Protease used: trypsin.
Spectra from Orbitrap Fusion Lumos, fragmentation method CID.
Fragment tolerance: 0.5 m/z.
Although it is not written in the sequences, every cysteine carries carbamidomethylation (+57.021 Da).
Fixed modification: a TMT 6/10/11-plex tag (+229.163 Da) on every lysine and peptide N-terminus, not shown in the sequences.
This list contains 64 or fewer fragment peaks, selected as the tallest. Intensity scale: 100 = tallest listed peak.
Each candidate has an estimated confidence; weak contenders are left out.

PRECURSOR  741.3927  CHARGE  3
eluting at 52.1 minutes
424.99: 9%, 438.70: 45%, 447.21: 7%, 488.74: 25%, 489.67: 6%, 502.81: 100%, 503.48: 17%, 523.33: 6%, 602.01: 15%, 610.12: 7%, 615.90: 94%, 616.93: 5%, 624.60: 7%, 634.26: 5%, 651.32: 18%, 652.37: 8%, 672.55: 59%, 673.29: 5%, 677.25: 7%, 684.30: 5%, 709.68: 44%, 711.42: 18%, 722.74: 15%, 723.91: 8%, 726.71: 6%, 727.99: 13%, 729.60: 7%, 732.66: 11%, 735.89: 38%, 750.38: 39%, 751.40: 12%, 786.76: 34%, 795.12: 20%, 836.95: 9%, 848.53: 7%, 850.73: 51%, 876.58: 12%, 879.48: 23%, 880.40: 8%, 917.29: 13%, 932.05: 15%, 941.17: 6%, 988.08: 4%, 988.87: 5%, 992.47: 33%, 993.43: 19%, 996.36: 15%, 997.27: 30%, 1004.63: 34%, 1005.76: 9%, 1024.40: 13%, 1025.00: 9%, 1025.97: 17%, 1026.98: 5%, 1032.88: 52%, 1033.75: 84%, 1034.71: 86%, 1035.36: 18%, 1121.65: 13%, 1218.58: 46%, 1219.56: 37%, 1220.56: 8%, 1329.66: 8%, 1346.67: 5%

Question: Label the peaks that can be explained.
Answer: 523.33: y4 | 651.32: y5 | 750.38: y6 | 879.48: y7 | 992.47: y8 | 1121.65: y9 | 1218.58: y10 | 1346.67: y11 | 917.29: y13^2 | 876.58: b3 | 438.70: b3^2 | 1004.63: b4 | 502.81: b4^2 | 615.90: b6^2 | 672.55: b7^2 | 786.76: b9^2 | 850.73: b10^2 | 932.05: b11^2 | 996.36: b12^2 | 1024.40: b13^2 | 634.26: y5-NH3 | 1329.66: y11-NH3 | 727.99: b8-H2O^2 | 848.53: a3 | 652.37: y5 13C | 751.40: y6 13C | 880.40: y7 13C | 993.43: y8 13C | 1005.76: b4 13C | 1219.56: y10 13C

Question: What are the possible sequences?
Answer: CKEQPELEVQYQGR (prob. 99%)

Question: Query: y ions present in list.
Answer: y4, y5, y6, y7, y8, y9, y10, y11 and y13.

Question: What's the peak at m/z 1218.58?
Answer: m/z 1218.58 is labelled y10, which refers to the last 10 residues (PELEVQYQGR), charge 1+.

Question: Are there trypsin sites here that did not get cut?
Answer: missed=1; after K2.

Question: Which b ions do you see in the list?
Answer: b3, b4, b6, b7, b9, b10, b11, b12 and b13.